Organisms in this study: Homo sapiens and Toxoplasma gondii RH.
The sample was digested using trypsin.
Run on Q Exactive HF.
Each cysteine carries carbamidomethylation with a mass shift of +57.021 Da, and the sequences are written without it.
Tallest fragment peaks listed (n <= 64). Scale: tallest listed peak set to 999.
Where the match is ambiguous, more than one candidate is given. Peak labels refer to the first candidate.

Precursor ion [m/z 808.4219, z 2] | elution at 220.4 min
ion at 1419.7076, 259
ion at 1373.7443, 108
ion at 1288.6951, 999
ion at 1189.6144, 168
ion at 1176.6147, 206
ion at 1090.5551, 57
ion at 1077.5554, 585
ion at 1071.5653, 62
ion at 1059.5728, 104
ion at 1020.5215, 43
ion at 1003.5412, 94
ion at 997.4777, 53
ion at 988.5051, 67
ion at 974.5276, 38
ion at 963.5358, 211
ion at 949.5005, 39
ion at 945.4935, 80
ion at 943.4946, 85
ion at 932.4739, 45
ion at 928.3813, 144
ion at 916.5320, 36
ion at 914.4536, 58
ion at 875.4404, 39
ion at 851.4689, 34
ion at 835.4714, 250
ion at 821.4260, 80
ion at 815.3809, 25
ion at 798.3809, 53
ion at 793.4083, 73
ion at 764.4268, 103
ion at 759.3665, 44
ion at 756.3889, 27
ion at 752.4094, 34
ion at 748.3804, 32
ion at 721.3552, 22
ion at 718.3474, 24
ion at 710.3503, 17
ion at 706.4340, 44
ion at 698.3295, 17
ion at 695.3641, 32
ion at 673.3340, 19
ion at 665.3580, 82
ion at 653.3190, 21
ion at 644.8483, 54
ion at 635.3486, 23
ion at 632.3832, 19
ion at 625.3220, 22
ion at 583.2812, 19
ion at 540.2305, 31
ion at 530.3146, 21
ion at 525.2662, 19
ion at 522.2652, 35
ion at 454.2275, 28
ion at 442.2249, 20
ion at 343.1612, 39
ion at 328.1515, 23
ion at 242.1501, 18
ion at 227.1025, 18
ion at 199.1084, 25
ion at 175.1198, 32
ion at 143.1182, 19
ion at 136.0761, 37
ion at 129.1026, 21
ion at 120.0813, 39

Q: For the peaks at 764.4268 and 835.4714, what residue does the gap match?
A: Observed 71.0446, residue mass 71.0371, matched to alanine (A).

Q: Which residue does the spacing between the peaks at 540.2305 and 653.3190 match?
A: The observed gap, 113.0885, agrees with the residue mass of leucine or isoleucine (L/I), 113.0841.

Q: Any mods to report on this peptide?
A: Modifications to report: none.

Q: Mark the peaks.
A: y1 +R at 175.1198 | y5 at 665.3580 | y6 +V at 764.4268 | y7 +A at 835.4714 | y8 +Q at 963.5358 | y11 +PDL at 1288.6951 | y11²⁺ at 644.8483 | b2 +TP at 199.1084 | b3 +E at 328.1515 | b5 +PD at 540.2305 | b6 +L at 653.3190 | y9-NH3 at 1059.5728 | a6 at 625.3220 | int. PDLQA at 525.2662 | immonium F at 120.0813

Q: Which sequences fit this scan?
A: TPEPDLQAVTEFIR
Conf.: 0.99